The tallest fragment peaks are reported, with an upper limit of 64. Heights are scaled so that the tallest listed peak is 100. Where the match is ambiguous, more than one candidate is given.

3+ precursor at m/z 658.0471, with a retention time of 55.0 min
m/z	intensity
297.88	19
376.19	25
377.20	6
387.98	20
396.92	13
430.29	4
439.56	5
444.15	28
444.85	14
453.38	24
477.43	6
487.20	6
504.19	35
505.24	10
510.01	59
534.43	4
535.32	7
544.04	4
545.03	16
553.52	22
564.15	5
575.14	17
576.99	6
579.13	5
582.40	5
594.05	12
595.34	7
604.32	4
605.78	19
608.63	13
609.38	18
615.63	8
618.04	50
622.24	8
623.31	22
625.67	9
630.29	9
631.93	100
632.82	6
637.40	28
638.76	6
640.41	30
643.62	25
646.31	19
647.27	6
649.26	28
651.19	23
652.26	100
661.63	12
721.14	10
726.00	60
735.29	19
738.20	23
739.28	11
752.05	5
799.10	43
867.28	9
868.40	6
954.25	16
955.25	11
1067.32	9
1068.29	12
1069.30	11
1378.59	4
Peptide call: (tmt)-GIH(cam)PTIISESFQK(tmt) (favoured, 70%) or something else (outside chance, 30%)
Peak annotations: 376.19 y1, 504.19 y2, 651.19 y3, 738.20 y4, 867.28 y5, 954.25 y6, 477.43 y6++, 1067.32 y7, 534.43 y7++, 1378.59 y10, 594.05 b3, 297.88 b3++, 396.92 b5++, 453.38 b6++, 510.01 b7++, 553.52 b8++, 618.04 b9++, 661.63 b10++, 735.29 b11++, 799.10 b12++, 487.20 y2-NH3, 444.15 b6-H2O++, 608.63 b9-H2O++, 726.00 b11-H2O++, 377.20 y1 isotope, 505.24 y2 isotope, 739.28 y4 isotope, 868.40 y5 isotope, 955.25 y6 isotope

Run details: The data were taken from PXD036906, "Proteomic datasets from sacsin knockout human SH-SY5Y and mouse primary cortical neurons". The specimen is from Mus musculus. The study asks how loss of sacsin, the protein mutated in the inherited cerebellar ataxia ARSACS, causes cellular deficits. Sacsin knockout and wild type human SH-SY5Y cells and mouse primary cortical neurons were profiled by proteome, phosphoproteome, kinome and surfaceome analyses. The single run here is a TMT-multiplexed primary neuron proteome search result that combines both genotypes. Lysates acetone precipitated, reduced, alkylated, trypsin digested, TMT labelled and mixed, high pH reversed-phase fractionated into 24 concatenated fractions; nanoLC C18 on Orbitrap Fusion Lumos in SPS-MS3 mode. The digestion used trypsin. Fragmentation was carried out by CID. The fragment scans are low resolution (about ±0.5 m/z).